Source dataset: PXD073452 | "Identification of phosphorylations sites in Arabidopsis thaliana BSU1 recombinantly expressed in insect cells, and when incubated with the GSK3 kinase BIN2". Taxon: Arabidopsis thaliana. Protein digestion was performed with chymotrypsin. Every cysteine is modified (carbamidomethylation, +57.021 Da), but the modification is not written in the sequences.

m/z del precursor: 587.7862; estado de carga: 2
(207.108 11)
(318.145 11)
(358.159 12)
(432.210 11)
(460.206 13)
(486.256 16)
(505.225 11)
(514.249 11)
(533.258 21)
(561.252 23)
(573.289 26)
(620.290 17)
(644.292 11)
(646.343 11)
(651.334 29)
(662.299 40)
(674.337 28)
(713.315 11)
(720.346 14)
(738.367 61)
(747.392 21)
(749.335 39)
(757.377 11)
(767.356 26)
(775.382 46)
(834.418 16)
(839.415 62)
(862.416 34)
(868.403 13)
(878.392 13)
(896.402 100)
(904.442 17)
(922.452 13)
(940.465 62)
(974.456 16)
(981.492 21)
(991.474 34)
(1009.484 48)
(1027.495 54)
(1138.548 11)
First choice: FSTTSKDELF
Match confidence: near certain
Modified residues: none | Elemental formula: C53H79N11O19 | Calculated mass: 1173.5554 Da | Mass error: +2.1 ppm | Bond coverage: 8 of 9 | Precursor neutral mass: 1173.558 Da | Order taken from the database: K6-D7
Fragment annotation: b3-H2O = 318.145; int DEL = 358.159; int TSKD = 432.210; int SKDE = 460.206; int KDEL = 486.256; y4-H2O = 505.225; y9 2+ = 514.249; y5 = 651.334; y6 = 738.367; b7 = 767.356; y7 = 839.415; a8 = 868.403; b8-H2O = 878.392; b8 = 896.402; y8-H2O = 922.452; y8 = 940.465; a9 = 981.492; b9-H2O = 991.474; b9 = 1009.484; y9 = 1027.495